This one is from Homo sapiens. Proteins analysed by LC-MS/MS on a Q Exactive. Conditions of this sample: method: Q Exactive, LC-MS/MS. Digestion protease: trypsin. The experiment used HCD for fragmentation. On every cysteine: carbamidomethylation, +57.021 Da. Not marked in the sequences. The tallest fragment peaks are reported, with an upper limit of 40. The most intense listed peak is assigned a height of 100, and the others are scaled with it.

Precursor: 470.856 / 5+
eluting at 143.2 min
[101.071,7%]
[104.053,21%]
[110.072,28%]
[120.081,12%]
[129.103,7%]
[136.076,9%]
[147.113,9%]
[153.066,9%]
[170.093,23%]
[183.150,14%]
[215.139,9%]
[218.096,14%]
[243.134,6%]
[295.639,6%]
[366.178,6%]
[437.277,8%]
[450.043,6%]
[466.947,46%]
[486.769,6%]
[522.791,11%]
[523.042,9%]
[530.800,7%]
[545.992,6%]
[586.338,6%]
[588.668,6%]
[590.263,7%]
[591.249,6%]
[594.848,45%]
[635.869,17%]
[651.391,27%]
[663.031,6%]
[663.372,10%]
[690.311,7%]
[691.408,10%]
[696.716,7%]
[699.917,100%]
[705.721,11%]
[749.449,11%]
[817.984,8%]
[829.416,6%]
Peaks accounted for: y1 = 147.113; y7^2 = 437.277; y10^2 = 594.848; y11^2 = 651.391; y12^2 = 699.917; y12^3 = 466.947; y13^2 = 749.449; y14^2 = 817.984; y15^3 = 588.668; y1-H2O = 129.103; y10-NH3^2 = 586.338; y12-NH3^2 = 691.408; a2 = 218.096; internal VEH = 366.178; imm(Q) = 101.071; imm(M) = 104.053; imm(H) = 110.072
Match: NMQNVEHVPLSLDRAMRLVK - high, 90%
Modifications: none; Monoisotopic mass: 2349.2409 Da; Matched intensity: 63%; Backbone bonds with an ion: 8 of 19; Organism: Homo sapiens; Order taken from the database: N1-V5, S11-D13, R14-V19